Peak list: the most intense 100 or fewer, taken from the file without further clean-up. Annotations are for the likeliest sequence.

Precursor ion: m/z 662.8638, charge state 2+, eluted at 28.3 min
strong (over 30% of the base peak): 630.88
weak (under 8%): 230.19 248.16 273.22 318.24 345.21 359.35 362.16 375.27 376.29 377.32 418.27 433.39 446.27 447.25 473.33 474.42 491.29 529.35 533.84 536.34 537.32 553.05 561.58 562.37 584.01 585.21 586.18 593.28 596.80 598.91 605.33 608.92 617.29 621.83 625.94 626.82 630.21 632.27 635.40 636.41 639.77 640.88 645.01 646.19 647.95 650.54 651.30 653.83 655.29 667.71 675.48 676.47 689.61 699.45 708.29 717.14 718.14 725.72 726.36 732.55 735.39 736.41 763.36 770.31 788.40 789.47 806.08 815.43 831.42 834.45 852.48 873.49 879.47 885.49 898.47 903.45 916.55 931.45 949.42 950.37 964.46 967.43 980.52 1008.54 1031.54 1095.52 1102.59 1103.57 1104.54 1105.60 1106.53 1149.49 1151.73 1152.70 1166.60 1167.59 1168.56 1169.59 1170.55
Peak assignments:
ion	m/z
y(1)	376.29
b(7)	949.42
precursor-H2O^2	653.83
y(1) iso1	377.32
b(7) iso1	950.37
First choice: [+229.1629]-DTM[+15.9949]GIADK[+229.1629] (prob. 90%)
Mods: a TMT 6/10/11-plex tag on the N-terminus, oxidation on M3 and a TMT 6/10/11-plex tag on K8; Protein match: PHD finger protein 3 (PHF3, Q92576); Residues: 379-386; Observed mass: 1323.713 Da

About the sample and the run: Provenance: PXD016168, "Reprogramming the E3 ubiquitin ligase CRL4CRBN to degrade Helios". The sample material stems from Homo sapiens. Experimental condition: run type: fraction series; strain: Jurkat; material: cells; health: T-cell acute lymphoblastic leukemia cell line; time: 4 hours; tmt channels: vehicle (DMSO) x3, ALV1 1 µM, ALV2 1 µM; fraction: 7. For digestion, trypsin was used. Mass spectrometer Orbitrap Fusion Lumos, fragmentation CID. Expect fragment mass errors of up to 0.5 m/z.